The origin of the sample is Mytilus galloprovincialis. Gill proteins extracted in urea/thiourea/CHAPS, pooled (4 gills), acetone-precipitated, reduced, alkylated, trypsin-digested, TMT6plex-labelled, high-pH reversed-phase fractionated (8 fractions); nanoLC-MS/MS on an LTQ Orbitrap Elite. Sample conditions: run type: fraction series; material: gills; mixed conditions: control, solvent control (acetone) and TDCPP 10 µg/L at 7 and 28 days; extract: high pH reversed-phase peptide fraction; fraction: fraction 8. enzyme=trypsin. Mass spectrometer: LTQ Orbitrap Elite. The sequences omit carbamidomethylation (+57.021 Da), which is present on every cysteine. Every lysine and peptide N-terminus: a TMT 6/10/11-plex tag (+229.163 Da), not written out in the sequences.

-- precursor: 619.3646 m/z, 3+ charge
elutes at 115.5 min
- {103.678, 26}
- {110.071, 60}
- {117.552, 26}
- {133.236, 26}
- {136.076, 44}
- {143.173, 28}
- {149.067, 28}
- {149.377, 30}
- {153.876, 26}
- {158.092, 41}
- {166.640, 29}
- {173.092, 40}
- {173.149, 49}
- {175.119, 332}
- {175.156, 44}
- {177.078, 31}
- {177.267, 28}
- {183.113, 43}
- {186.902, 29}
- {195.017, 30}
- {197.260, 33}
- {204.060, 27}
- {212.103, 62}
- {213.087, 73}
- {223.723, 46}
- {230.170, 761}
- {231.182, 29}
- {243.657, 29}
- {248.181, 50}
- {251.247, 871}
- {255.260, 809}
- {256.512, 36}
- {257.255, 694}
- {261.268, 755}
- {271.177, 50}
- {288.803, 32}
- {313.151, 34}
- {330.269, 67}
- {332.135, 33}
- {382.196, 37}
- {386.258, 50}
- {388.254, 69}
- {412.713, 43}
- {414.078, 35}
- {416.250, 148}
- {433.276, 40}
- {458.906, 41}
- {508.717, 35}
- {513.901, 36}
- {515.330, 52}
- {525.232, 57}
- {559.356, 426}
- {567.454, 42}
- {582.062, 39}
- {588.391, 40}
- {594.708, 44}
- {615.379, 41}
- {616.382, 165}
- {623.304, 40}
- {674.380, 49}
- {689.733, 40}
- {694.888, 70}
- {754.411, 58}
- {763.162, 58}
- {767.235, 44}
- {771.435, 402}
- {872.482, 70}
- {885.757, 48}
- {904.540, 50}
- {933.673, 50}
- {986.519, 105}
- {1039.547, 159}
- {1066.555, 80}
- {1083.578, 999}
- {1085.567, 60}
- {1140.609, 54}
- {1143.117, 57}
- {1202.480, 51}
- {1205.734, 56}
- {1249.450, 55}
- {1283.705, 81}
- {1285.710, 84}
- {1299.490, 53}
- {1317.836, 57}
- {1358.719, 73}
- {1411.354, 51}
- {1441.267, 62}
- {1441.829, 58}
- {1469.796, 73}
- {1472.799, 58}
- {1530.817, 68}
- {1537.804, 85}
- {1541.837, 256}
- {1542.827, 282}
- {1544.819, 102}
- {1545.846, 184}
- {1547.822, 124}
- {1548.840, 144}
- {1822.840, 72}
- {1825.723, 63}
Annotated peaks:
175.119: y1
559.356: y5
674.380: y6
771.435: y7
872.482: y8
986.519: y9
1083.578: y10
416.250: b1
158.092: y1-NH3
271.177: y2-NH3
754.411: y7-NH3
1066.555: y10-NH3
388.254: a1
313.151: internal PNT
525.232: internal PNTPD
230.170: tag ion
Top candidate: WKPNTPDVTALR [confident, 99%]
Chemical formula: C79[13C]8H140N20[15N]2O22
Mass error: -0.1 ppm
Explained intensity: 32%
Bond coverage: 8 of 11
Source protein: non-specific serine/threonine protein kinase (MGAL_10B089353, A0A8B6EE61)
Location: 77-88
Species: Mytilus galloprovincialis